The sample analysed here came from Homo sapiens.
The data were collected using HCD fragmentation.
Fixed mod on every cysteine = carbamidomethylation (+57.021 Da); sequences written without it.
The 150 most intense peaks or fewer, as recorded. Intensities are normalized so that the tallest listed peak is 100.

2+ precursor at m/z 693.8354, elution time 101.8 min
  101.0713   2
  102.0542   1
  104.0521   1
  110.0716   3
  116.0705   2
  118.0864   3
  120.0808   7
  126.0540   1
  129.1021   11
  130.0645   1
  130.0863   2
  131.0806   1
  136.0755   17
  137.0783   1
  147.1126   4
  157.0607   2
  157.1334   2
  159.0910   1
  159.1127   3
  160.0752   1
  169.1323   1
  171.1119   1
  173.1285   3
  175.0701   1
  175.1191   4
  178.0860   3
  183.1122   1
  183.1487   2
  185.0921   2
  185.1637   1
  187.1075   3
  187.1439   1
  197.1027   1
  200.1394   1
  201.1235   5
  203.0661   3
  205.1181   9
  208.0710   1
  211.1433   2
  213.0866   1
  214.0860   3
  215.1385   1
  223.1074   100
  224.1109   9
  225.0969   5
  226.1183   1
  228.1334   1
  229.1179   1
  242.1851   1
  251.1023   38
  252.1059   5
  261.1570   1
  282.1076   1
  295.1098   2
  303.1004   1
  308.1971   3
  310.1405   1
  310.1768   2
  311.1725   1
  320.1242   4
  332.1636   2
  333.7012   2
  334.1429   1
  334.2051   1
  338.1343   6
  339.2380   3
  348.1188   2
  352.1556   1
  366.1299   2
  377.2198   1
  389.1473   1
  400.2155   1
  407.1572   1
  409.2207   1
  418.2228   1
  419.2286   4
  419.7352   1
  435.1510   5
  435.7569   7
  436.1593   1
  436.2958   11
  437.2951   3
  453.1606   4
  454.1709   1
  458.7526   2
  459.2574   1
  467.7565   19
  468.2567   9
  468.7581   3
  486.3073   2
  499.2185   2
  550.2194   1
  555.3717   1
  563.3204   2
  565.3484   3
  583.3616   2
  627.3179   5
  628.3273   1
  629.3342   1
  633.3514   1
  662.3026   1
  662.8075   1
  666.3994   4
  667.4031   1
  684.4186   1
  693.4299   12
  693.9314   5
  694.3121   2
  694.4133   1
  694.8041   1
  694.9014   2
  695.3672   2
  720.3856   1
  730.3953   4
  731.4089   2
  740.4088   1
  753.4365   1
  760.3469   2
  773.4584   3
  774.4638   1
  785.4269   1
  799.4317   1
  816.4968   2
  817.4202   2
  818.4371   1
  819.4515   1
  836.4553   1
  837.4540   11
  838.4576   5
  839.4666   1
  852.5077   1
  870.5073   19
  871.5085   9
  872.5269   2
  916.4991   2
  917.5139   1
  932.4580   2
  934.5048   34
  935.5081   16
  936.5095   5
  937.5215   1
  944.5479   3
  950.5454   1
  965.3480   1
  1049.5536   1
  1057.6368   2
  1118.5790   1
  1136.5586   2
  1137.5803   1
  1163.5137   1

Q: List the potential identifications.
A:
- SYSDPPLKFM[Oxidation]SV	very strong, 99%

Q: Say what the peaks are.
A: immonium M 104.05, y1 118.09, immonium F 120.08, immonium Y 136.08, immonium Y 13C 137.08, int SD-CO 175.07, int PL-CO 183.15, int DP-CO 185.09, y2-H2O 187.11, int SD 203.07, y2 205.12, int PL 211.14, int DP 213.09, a2 223.11, a2 13C 224.11, int LK 242.19, b2 251.10, b2 13C 252.11, int FM[Oxidation] 295.11, int PPL 308.20, a3 310.14, b3-H2O 320.12, y3-H2O 334.14, b3 338.13, int PLK 339.24, int YSD-H2O 348.12, y3 352.16, int YSD 366.13, y7 2+ 419.23, b4-H2O 435.15, y8-CH4SO 2+ 435.76, b4 453.16, y8-H2O 2+ 458.75, y8-H2O 2+ 13C 459.26, y8 2+ 467.76, y8 2+ 13C 468.26, y8 2+ 13C2 468.76, int PLKF 486.31, y4 499.22, b5 550.22, y5-CH4SO 563.32, int PPLKF 583.36, y5 627.32, int PPLKFM[Oxidation] 730.40, y6 740.41, b7 760.35, y7-CH4SO 773.46, y7-CH4SO 13C 774.46, y7-H2O 819.45, y7 837.45, y7 13C 838.46, y7 13C2 839.47, y8-CH4SO 870.51, y8-CH4SO 13C 871.51, y8-H2O 916.50, y8 934.50, y8 13C 935.51, y8 13C2 936.51, y10 1136.56